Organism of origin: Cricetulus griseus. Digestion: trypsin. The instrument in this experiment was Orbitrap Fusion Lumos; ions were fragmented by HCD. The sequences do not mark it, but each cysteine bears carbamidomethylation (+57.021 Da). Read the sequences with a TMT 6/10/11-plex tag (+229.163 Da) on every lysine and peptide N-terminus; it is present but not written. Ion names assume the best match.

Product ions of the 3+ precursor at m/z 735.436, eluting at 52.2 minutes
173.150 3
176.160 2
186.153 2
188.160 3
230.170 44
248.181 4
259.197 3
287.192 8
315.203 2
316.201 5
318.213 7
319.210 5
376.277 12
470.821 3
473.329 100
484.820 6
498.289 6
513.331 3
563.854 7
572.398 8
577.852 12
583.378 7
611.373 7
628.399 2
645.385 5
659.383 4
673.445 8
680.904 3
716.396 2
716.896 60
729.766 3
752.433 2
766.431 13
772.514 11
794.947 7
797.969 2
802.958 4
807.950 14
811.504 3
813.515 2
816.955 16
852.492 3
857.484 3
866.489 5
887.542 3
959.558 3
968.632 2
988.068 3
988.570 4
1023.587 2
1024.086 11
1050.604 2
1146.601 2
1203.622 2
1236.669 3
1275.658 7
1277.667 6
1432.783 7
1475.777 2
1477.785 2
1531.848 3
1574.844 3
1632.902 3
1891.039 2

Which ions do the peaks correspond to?
cleaved tag 230.170
a1 259.197
b1 287.192
y1 376.277
y2 473.329
b5++ 484.820
b3 498.289
b6++ 513.331
y3 572.398
b7++ 577.852
a4 583.378
b4 611.373
b8++ 659.383
y4 673.445
b9++ 716.896
precursor-NH3+++ 729.766
b10++ 766.431
y5 772.514
b11-H2O++ 807.950
b11++ 816.955
b12-H2O++ 857.484
b12++ 866.489
y6 887.542
y13++ 959.558
b5 968.632
y7 1050.604
y9 1236.669
b9 1432.783
b10 1531.848
b11 1632.902

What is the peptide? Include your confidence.
GPNIKGEYDVTVPK - 0.99

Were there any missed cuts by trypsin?
1, on the C-terminal side of K5.

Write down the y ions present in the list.
y1, y2, y3, y4, y5, y6, y7, y9 and y13.

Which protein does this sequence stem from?
Neuroblast differentiation-associated protein AHNAK isoform X20 (Ahnak, A0A9J7GVT0), residues 957 to 970 (other genes whose proteins hold it: 1).

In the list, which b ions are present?
b1, b3, b4, b5, b6, b7, b8, b9, b10, b11 and b12.